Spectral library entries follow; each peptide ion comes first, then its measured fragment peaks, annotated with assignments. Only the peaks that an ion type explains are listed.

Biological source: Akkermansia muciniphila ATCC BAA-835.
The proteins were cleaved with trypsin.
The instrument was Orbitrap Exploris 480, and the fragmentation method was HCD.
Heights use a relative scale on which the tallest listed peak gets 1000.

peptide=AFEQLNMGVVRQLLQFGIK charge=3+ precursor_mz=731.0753
101.071 <101> (immonium Q); 102.055 <88> (immonium E)
120.081 <753> (immonium F); 129.102 <309> (y1-H2O)
130.086 <50> (y1-NH3); 147.113 <153> (y1)
191.118 <1000> (a2); 219.113 <482> (b2)
228.135 <42> (int(LN)); 240.098 <150> (int(EQ-H2O))
242.150 <59> (int(QL)); 249.124 <64> (int(FE-CO))
258.109 <133> (int(EQ)); 260.197 <50> (y2)
277.119 <95> (int(FE)); 317.219 <122> (y3)
348.155 <132> (b3); 405.175 <73> (int(FEQ))
464.286 <124> (y4); 476.212 <75> (b4)
551.840 <38> (y9²⁺); 589.297 <59> (b5)
592.342 <99> (y5); 601.376 <84> (y10²⁺)
650.908 <58> (y11²⁺); 679.421 <346> (y12²⁺)
705.433 <80> (y6); 744.940 <204> (y13²⁺)
745.440 <230> (y13²⁺ M+1); 801.961 <732> (y14²⁺)
849.991 <41> (y15-NH3²⁺); 850.486 <48> (y15-NH3²⁺ M+1)
858.504 <770> (y15²⁺); 864.470 <51> (b15²⁺)
914.022 <187> (y16-NH3²⁺); 922.535 <480> (y16²⁺)
923.034 <638> (y16²⁺ M+1); 978.052 <107> (y17-H2O²⁺)
978.547 <250> (y17-NH3²⁺); 987.052 <678> (y17²⁺)
Confidence in the match: near certain, 99%

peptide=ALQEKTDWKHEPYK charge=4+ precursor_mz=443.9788
101.071 <142> (immonium Q); 110.071 <237> (immonium H)
129.102 <873> (y1-H2O); 130.086 <249> (y1-NH3)
136.075 <140> (immonium Y); 147.113 <344> (y1)
157.133 <1000> (a2); 159.091 <101> (immonium W)
185.130 <205> (b2); 310.176 <101> (y2)
337.169 <263> (y5²⁺); 407.229 <372> (y3)
485.743 <75> (y7-NH3²⁺); 494.257 <490> (y7²⁺)
518.259 <195> (y4-H2O); 530.264 <84> (y12³⁺)
536.271 <106> (y4); 567.959 <143> (y13³⁺)
602.290 <167> (y9²⁺); 666.343 <117> (y10²⁺)
673.330 <341> (y5); 721.852 <112> (y11-H2O²⁺)
722.345 <88> (y11-NH3²⁺); 730.863 <118> (y11²⁺)
731.361 <147> (y11²⁺ M+1); 786.381 <122> (y12-NH3²⁺)
801.426 <73> (y6)
Confidence in the match: near certain, 99%

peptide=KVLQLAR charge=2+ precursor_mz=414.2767
101.107 <32> (a1); 112.087 <74> (immonium R-NH3)
157.109 <27> (y1-H2O); 158.092 <53> (y1-NH3)
175.118 <127> (y1); 211.143 <31> (b2-NH3)
228.170 <41> (b2); 246.156 <35> (y2)
342.216 <30> (y3-NH3); 359.239 <73> (y3)
405.766 <130> (p-NH3²⁺); 487.299 <196> (y4)
600.382 <1000> (y5); 699.451 <573> (y6)
Confidence in the match: near certain, 99%